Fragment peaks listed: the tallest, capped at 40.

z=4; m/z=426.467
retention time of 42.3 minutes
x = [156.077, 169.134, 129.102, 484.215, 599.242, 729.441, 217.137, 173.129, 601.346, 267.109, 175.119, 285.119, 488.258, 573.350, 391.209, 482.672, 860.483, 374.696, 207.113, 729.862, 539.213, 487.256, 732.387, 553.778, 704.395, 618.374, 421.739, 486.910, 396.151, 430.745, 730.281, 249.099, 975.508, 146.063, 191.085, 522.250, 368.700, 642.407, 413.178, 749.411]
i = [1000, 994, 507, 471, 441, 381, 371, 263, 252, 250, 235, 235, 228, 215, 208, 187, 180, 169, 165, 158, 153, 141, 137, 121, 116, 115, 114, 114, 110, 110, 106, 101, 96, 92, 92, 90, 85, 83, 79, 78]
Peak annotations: y_1 +H (156.077); y_2 +E (285.119); y_3 +Q (413.178); y_4 +A (484.215); y_5 +D (599.242); y_6 +M (730.281); y_12²⁺ (729.862); y_12³⁺ (486.910); b_6 (732.387); y_2-H2O (267.109); y_3-NH3 (396.151); a_2 (217.137); a_6 (704.395); internal SFR (391.209); internal SFRP (488.258); internal MSFR (522.250)
Proposed peptide: LMSFRPIKMDAQEH 0.98
Mods: none
Chemical formula: C74H119N21O21S2
Theoretical neutral mass: 1701.8331 Da
Explained intensity: 45%
Bond coverage: 8 of 13
Measured neutral mass: 1701.839 Da

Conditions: Organism of origin: Homo sapiens. Experimental condition: material: lens fiber cells; extract: urea-soluble fraction; lens region: inner nucleus. Proteolysis was carried out with trypsin. Acquired on Q Exactive with HCD.